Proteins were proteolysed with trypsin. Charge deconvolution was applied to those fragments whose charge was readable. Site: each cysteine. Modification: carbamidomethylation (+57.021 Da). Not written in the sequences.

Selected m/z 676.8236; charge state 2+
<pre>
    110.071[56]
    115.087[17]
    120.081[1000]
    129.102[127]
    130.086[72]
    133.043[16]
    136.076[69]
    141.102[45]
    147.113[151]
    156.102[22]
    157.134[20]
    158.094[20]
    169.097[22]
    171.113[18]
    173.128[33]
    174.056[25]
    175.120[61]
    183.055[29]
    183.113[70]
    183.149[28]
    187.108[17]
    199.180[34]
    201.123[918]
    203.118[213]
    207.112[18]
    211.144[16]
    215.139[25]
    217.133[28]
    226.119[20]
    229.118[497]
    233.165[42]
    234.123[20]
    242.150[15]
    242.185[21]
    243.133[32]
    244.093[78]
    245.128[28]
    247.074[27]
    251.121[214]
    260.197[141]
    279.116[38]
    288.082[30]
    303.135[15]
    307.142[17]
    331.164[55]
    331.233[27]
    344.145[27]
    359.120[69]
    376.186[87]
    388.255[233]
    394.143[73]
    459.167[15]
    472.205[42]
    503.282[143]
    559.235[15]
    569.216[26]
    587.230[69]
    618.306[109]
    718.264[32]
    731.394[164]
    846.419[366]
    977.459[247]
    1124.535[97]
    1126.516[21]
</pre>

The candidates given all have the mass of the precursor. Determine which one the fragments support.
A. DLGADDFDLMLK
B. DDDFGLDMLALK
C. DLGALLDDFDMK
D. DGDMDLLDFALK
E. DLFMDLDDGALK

The answer is E, DLFMDLDDGALK. How many b and y ions does each candidate match? 6 for A, 3 for B, 3 for C, 4 for D and 12 for E.

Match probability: 0.99
Marked peaks: y(1) = 147.113, y(2) = 260.197, y(3) = 331.233, y(4) = 388.255, y(5) = 503.282, y(6) = 618.306, y(7) = 731.394, y(8) = 846.419, y(9) = 977.459, y(10) = 1124.535, b(2) = 229.118, b(3) = 376.186, y(1)-H2O = 129.102, y(1)-NH3 = 130.086, y(2)-H2O = 242.185, a(2) = 201.123, internal GAL = 242.150, internal DGA = 244.093, internal MD = 247.074, internal FM-CO = 251.121, internal FM = 279.116, internal DDG = 288.082, internal DLD = 344.145, internal DDGA = 359.120, internal FMD = 394.143, imm(F) = 120.081